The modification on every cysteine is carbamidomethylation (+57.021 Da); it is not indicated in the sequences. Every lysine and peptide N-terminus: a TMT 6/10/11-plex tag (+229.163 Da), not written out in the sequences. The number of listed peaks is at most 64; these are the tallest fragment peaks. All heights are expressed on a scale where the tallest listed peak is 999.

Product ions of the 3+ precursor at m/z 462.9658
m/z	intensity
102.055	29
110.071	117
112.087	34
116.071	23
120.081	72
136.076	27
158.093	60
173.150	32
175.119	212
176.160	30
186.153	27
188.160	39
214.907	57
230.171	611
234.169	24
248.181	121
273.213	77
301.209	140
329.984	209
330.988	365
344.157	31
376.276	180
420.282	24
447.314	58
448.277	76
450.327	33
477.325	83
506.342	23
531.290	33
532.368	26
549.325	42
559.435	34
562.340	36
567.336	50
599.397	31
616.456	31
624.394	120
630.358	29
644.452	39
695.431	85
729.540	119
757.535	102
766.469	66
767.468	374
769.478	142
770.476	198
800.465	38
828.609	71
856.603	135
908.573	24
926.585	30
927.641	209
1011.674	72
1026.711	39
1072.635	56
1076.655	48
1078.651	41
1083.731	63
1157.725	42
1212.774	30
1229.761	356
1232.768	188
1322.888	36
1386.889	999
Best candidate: KGLVAVGER (very high)
Formula: C56[13C]8H113N15[15N]2O16
Monoisotopic mass: 1385.8760 Da
Explained intensity: 43%
Cleavages seen: 8 of 8
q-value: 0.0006
From protein: Protein SON (SON, P18583)
Organism: Homo sapiens
Measured neutral mass: 1385.876 Da
Peaks accounted for:
102.055	29	Imm-E
110.071	117	?
112.087	34	Imm-R-NH3
116.071	23	?
120.081	72	?
136.076	27	?
158.093	60	y1-NH3
173.150	32	?
175.119	212	y1
176.160	30	?
186.153	27	?
188.160	39	?
214.907	57	?
230.171	611	intact tag
234.169	24	?
248.181	121	?
273.213	77	?
301.209	140	?
329.984	209	?
330.988	365	?
344.157	31	y3-NH3
376.276	180	?
420.282	24	?
447.314	58	?
448.277	76	?
450.327	33	?
477.325	83	?
506.342	23	?
531.290	33	y5
532.368	26	?
549.325	42	?
559.435	34	a1
562.340	36	?
567.336	50	?
599.397	31	?
616.456	31	a2
624.394	120	?
630.358	29	y6
644.452	39	b2
695.431	85	?
729.540	119	a3
757.535	102	b3
766.469	66	?
767.468	374	?
769.478	142	?
770.476	198	?
800.465	38	y8
828.609	71	a4
856.603	135	b4
908.573	24	?
926.585	30	?
927.641	209	b5
1011.674	72	?
1026.711	39	b6
1072.635	56	?
1076.655	48	?
1078.651	41	?
1083.731	63	b7
1157.725	42	?
1212.774	30	b8
1229.761	356	?
1232.768	188	?
1322.888	36	?
1386.889	999	precursor

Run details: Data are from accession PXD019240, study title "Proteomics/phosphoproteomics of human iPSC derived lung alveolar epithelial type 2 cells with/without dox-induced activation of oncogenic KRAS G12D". Sample: Homo sapiens. Experimental condition: strain: iPSC line with NKX2-1 GFP and SFTPC tdTomato reporters; material: iPSC-derived alveolar epithelial type 2 cells; genotype: doxycycline-inducible KRAS G12D in AAVS1; extract: whole proteome; tmt mix: doxycycline vs vehicle. The proteins had been digested by trypsin. The peptides were measured on Q Exactive HF-X. These are deconvoluted peaks, so an ion of higher charge, the precursor included, can appear at its 1+ m/z.